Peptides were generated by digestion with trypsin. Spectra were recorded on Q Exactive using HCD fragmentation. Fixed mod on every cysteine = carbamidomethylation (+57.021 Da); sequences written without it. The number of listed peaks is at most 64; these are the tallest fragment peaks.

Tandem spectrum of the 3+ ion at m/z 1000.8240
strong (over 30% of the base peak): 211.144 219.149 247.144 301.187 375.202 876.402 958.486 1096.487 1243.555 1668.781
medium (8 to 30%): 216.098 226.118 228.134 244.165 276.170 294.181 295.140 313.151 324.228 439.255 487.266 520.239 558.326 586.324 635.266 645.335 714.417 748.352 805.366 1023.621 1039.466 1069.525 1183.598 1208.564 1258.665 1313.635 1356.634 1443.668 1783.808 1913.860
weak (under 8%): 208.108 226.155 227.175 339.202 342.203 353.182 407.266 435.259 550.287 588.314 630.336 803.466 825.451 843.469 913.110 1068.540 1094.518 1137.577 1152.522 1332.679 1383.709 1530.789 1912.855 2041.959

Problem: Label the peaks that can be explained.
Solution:
244.165 y2
301.187 y3
487.266 y4
588.314 y5
645.335 y6
805.366 y7
876.402 y8
1039.466 y9
520.239 y9(2+)
1096.487 y10
1243.555 y11
1356.634 y12
1443.668 y13
1668.781 y15
1783.808 y16
1912.855 y17
1094.518 y19(2+)
1208.564 y21(2+)
1313.635 y23(2+)
247.144 b2
375.202 b3
1332.679 b11
226.155 y2-H2O
219.149 a2
211.144 PI internal
216.098 QS internal
226.118 QP internal
227.175 IL internal
228.134 VQ internal
276.170 FK internal
295.140 PQS-H2O internal
313.151 PQS internal
324.228 PIL internal
339.202 QPI internal
342.203 ILD internal
439.255 PILD internal
586.324 PILDF internal
714.417 PILDFK internal
1913.860 y17 isotope

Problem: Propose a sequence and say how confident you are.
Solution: {"FVQPILDFKEDPQSLFGYACGTWGPK": "99%"}

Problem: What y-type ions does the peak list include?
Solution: y2, y3, y4, y5, y6, y7, y8, y9, y10, y11, y12, y13, y15, y16, y17, y19, y21 and y23.

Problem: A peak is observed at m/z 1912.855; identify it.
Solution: Assignment for m/z 1912.855: y17, i.e. the last 17 residues (EDPQSLFGYACGTWGPK), charge 1+.

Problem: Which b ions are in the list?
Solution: b2, b3 and b11.

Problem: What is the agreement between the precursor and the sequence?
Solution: Calculation gives m/z 1000.8249, hence an error of -0.9 ppm.